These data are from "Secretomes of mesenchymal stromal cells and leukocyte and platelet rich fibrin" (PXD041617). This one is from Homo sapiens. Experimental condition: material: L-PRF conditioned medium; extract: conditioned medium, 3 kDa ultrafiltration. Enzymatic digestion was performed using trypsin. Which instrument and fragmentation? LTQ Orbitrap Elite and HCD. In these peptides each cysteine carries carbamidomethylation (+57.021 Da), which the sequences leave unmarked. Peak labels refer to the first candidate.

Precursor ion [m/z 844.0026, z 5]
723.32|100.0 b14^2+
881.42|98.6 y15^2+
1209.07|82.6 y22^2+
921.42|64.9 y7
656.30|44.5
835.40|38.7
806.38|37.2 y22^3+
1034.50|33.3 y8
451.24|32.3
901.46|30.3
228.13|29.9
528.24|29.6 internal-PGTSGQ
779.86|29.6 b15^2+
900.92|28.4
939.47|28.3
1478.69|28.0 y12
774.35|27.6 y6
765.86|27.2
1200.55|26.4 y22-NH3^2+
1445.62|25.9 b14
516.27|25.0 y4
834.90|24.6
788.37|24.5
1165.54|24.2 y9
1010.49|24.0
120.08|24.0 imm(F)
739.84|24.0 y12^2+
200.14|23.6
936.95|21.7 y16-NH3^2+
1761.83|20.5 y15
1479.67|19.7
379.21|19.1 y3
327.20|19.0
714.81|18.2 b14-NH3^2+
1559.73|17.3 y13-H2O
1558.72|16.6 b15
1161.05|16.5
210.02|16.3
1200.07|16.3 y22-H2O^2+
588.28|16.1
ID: TPFVTHPGYDTGN(+0.98)GIQLPGTSGQQPSVGQQMIFEEHGFR 60%
Measured neutral mass: 4214.977 Da